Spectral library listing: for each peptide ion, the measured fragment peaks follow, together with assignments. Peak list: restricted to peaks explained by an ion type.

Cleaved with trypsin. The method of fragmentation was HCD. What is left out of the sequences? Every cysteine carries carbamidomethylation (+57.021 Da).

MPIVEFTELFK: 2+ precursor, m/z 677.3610
Ion at 1222.671, int. 8 "y10"
Ion at 1125.618, int. 13 "y9"
Ion at 1012.534, int. 30 "y8"
Ion at 995.515, int. 100 "y8-NH3"
Ion at 913.466, int. 17 "y7"
Ion at 611.840, int. 10 "y10++"
Ion at 498.262, int. 27 "y8-NH3++"
Ion at 342.185, int. 14 "b3"
Ion at 310.212, int. 4 "PIV internal"
Ion at 294.181, int. 5 "y2"
Ion at 229.100, int. 4 "b2"
Ion at 201.105, int. 5 "a2"
Ion at 147.113, int. 6 "y1"
Ion at 129.102, int. 13 "y1-H2O"
Ion at 120.081, int. 69 "imm F"
Match confidence: almost certain, 99%

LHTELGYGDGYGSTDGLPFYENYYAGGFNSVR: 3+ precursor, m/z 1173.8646
Ion at 1783.804, int. 79 "y15"
Ion at 1766.781, int. 11 "y15-NH3"
Ion at 1736.773, int. 69 "b17"
Ion at 1718.762, int. 10 "b17-H2O"
Ion at 1708.778, int. 14 "a17"
Ion at 1686.751, int. 10 "y14"
Ion at 1623.688, int. 22 "b16"
Ion at 1605.683, int. 5 "b16-H2O"
Ion at 1566.667, int. 8 "b15"
Ion at 1539.683, int. 34 "y13"
Ion at 1522.660, int. 4 "y13-NH3"
Ion at 1376.621, int. 41 "y12"
Ion at 1359.599, int. 5 "y12-NH3"
Ion at 1350.594, int. 7 "b13"
Ion at 1332.583, int. 4 "b13-H2O"
Ion at 1263.563, int. 13 "b12"
Ion at 1247.578, int. 50 "y11"
Ion at 1206.541, int. 23 "b11"
Ion at 1188.529, int. 4 "b11-H2O"
Ion at 1178.547, int. 6 "a11"
Ion at 1133.536, int. 38 "y10"
Ion at 1043.479, int. 12 "b10"
Ion at 986.457, int. 18 "b9"
Ion at 970.473, int. 100 "y9"
Ion at 892.406, int. 34 "y15++"
Ion at 883.897, int. 7 "y15-NH3++"
Ion at 871.431, int. 5 "b8"
Ion at 868.891, int. 4 "b17++"
Ion at 814.408, int. 19 "b7"
Ion at 814.340, int. 18 "PFYENY internal"
Ion at 812.350, int. 7 "b16++"
Ion at 807.410, int. 86 "y8"
Ion at 803.343, int. 8 "b16-H2O++"
Ion at 796.396, int. 5 "b7-H2O"
Ion at 786.412, int. 4 "a7"
Ion at 736.373, int. 69 "y7"
Ion at 679.351, int. 18 "y6"
Ion at 651.345, int. 9 "b6"
Ion at 651.277, int. 17 "PFYEN internal"
Ion at 622.330, int. 7 "y5"
Ion at 594.324, int. 11 "b5"
Ion at 537.234, int. 21 "PFYE internal"
Ion at 481.240, int. 8 "b4"
Ion at 475.262, int. 10 "y4"
Ion at 408.191, int. 16 "PFY internal"
Ion at 407.156, int. 7 "YEN internal"
Ion at 361.219, int. 6 "y3"
Ion at 293.113, int. 4 "YE internal"
Ion at 274.187, int. 4 "y2"
Ion at 274.103, int. 4 "TDG internal"
Ion at 251.150, int. 8 "b2"
Ion at 245.128, int. 21 "PF internal"
Ion at 217.133, int. 19 "PF-CO internal"
Ion at 175.119, int. 9 "y1"
Match confidence: almost certain, 99%

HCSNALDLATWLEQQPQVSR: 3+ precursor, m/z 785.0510
Ion at 1511.689, int. 6 "b13"
Ion at 1382.648, int. 7 "b12"
Ion at 1371.698, int. 13 "y11"
Ion at 1270.652, int. 16 "y10"
Ion at 1269.565, int. 12 "b11"
Ion at 1251.555, int. 5 "b11-H2O"
Ion at 1084.573, int. 46 "y9"
Ion at 1083.487, int. 31 "b10"
Ion at 1067.550, int. 4 "y9-NH3"
Ion at 1065.476, int. 45 "b10-H2O"
Ion at 982.440, int. 30 "b9"
Ion at 971.489, int. 72 "y8"
Ion at 954.463, int. 10 "y8-NH3"
Ion at 953.478, int. 5 "y8-H2O"
Ion at 911.402, int. 22 "b8"
Ion at 842.447, int. 38 "y7"
Ion at 798.319, int. 50 "b7"
Ion at 714.387, int. 31 "y6"
Ion at 697.363, int. 5 "y6-NH3"
Ion at 683.292, int. 11 "b6"
Ion at 626.282, int. 19 "b11-H2O++"
Ion at 586.330, int. 100 "y5"
Ion at 570.208, int. 12 "b5"
Ion at 542.248, int. 9 "b10++"
Ion at 533.242, int. 8 "b10-H2O++"
Ion at 491.724, int. 9 "b9++"
Ion at 456.205, int. 11 "b8++"
Ion at 399.663, int. 7 "b7++"
Ion at 361.219, int. 8 "y3"
Ion at 298.097, int. 6 "b2"
Ion at 293.669, int. 5 "y5++"
Ion at 288.134, int. 8 "TW internal"
Ion at 262.151, int. 22 "y2"
Ion at 257.124, int. 4 "QQ internal"
Ion at 243.134, int. 5 "LE internal"
Ion at 226.118, int. 6 "QP internal"
Ion at 175.119, int. 9 "y1"
Ion at 159.092, int. 50 "imm W"
Match confidence: almost certain, 99%

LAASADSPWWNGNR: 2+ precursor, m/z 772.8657
Ion at 1360.600, int. 20 "y12"
Ion at 1289.563, int. 37 "y11"
Ion at 1202.531, int. 29 "y10"
Ion at 1131.494, int. 51 "y9"
Ion at 1016.468, int. 64 "y8"
Ion at 929.436, int. 100 "y7"
Ion at 832.385, int. 12 "y6"
Ion at 646.305, int. 20 "y5"
Ion at 465.223, int. 10 "y7++"
Ion at 460.226, int. 21 "y4"
Ion at 414.234, int. 7 "b5"
Ion at 346.183, int. 9 "y3"
Ion at 345.140, int. 6 "ASAD internal"
Ion at 343.197, int. 9 "b4"
Ion at 325.187, int. 12 "b4-H2O"
Ion at 301.150, int. 13 "AASA internal"
Ion at 274.103, int. 8 "SAD internal"
Ion at 256.165, int. 13 "b3"
Ion at 230.113, int. 8 "AAS internal"
Ion at 212.103, int. 13 "AAS-H2O internal"
Ion at 185.128, int. 41 "b2"
Ion at 175.119, int. 27 "y1"
Ion at 159.092, int. 5 "imm W"
Ion at 159.076, int. 8 "AS internal"
Ion at 157.133, int. 17 "a2"
Match confidence: almost certain, 99%